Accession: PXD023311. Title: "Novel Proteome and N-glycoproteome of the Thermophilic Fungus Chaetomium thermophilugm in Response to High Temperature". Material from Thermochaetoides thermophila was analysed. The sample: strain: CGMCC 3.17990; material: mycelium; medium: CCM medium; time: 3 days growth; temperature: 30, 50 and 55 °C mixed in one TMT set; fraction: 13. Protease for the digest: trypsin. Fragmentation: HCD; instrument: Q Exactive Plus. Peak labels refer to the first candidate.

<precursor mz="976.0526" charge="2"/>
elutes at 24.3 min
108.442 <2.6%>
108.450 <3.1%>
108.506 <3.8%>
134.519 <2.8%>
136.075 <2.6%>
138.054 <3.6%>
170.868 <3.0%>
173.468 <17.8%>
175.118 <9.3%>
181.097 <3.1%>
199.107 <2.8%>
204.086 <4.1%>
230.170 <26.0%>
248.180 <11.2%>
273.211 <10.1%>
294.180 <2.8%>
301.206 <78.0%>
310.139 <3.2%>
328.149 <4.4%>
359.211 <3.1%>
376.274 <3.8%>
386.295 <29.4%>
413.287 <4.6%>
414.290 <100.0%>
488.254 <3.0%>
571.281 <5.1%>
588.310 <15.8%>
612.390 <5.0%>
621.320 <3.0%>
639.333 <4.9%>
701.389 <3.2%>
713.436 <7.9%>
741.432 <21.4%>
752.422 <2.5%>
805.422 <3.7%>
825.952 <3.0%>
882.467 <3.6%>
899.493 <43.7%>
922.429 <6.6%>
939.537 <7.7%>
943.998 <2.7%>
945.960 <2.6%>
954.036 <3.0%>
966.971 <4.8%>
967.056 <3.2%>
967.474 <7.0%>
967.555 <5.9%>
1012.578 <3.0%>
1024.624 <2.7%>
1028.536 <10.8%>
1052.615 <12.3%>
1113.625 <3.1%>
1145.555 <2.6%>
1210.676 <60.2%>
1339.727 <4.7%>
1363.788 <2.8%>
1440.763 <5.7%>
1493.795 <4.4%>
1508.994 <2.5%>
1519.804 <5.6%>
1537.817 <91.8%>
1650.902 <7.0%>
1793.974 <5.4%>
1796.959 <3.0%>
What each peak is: 175.118 is y(1) +R, 588.310 is y(6), 701.389 is y(7) +I, 899.493 is y(9) +PT, 1012.578 is y(10) +I, 1113.625 is y(11) +T, 1210.676 is y(12) +P, 1339.727 is y(13) +E, 1440.763 is y(14) +T, 1537.817 is y(15) +P, 1650.902 is y(16) +I, 825.952 is y(16)++, 301.206 is b(1) +(+229.16)-A, 414.290 is b(2) +I, 612.390 is b(4) +PT, 741.432 is b(5) +E, 939.537 is b(7) +PT, 1052.615 is b(8) +I, 1363.788 is b(11) +PTI, 571.281 is y(6)-NH3, 882.467 is y(9)-NH3, 1519.804 is y(15)-H2O, 273.211 is a(1), 386.295 is a(2), 713.436 is a(5), 1024.624 is a(8), 967.056 is precursor-H2O++, 181.097 is internal PT-H2O, 199.107 is internal PT, 310.139 is internal PTE-H2O, 328.149 is internal PTE, 639.333 is internal PTEPTI, 230.170 is tag ion, 967.555 is precursor-H2O++ 13C
Rank 1: (+229.16)-AIPTEPTIPTIPSAASR
Match probability: 99%
Not ruled out: none
Modifications: a TMT 6/10/11-plex tag on the N-terminus
Molecular formula: C84[13C]4H148N21[15N]O27
Calculated mass: 1950.0989 Da
Mass error: -4.2 ppm
Share of listed intensity explained: 81%
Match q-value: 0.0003
Organism: Chaetomium thermophilum